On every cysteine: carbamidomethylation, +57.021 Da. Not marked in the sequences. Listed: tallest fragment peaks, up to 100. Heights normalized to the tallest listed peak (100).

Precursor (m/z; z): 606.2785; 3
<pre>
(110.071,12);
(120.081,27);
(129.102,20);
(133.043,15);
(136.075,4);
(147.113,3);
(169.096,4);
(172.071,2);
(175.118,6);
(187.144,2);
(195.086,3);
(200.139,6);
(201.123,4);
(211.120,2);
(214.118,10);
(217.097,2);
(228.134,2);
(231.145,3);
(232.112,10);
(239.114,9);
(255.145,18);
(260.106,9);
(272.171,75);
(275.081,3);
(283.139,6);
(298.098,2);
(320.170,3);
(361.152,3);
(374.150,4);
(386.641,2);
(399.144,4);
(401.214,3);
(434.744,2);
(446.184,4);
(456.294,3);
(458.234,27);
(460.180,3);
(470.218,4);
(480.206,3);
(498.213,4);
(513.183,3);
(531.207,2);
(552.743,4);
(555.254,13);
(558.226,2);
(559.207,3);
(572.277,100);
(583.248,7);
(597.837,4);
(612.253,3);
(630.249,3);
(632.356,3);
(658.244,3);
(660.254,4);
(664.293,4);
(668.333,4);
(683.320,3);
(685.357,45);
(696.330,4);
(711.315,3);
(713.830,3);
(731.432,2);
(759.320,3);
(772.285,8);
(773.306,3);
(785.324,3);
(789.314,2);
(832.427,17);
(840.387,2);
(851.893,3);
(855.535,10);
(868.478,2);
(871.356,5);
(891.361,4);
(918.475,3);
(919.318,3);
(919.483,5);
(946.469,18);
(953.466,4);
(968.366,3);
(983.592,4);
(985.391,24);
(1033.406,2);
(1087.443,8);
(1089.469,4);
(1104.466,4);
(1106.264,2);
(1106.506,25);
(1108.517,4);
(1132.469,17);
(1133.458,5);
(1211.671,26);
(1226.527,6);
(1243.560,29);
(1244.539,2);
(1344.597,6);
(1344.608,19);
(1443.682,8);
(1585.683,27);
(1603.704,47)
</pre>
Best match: GGVCVTHCNFLNGEPR, 0.99
PTMs: only the fixed ones
Molecular formula: C75H117N25O24S2
Calculated mass: 1815.8145 Da
Precursor mass error: -0.4 ppm
Share of listed intensity explained: 75%
Cleavages seen: 14 of 15
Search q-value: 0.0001
Precursor neutral mass: 1815.814 Da
Stretches of unproven order: none
Peak assignments: 110.071 = imm(H); 120.081 = imm(F); 133.043 = imm(C(cam)); 172.071 = internal NG; 175.118 = y1; 200.139 = internal LN-CO; 201.123 = internal VT; 211.120 = internal TH-CO; 214.118 = b3; 228.134 = internal LN; 232.112 = internal VC-CO; 239.114 = internal TH; 255.145 = y2-NH3; 260.106 = internal VC; 272.171 = y2; 275.081 = internal CN; 298.098 = internal HC; 361.152 = internal CVT; 374.150 = b4; 399.144 = internal THC; 401.214 = y3; 458.234 = y4; 498.213 = internal CVTH; 513.183 = internal THCN; 555.254 = y5-NH3; 558.226 = b10-NH3^2; 559.207 = internal HCNF; 572.277 = y5; 664.293 = y11-NH3^2; 668.333 = y6-NH3; 685.357 = y6; 711.315 = b7; 713.830 = y12-NH3^2; 832.427 = y7; 851.893 = y14^2; 871.356 = b8; 946.469 = y8; 968.366 = b9-NH3; 985.391 = b9; 1089.469 = y9-NH3; 1104.466 = a10; 1106.506 = y9; 1132.469 = b10; 1226.527 = y10-NH3; 1243.560 = y10; 1344.608 = y11; 1443.682 = y12; 1585.683 = y13-H2O; 1603.704 = y13

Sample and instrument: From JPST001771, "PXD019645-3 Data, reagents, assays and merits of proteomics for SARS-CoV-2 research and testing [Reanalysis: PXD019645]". Experimental condition: material: cells. The sample was digested using trypsin. Tandem mass spectra were obtained on Orbitrap Fusion Lumos.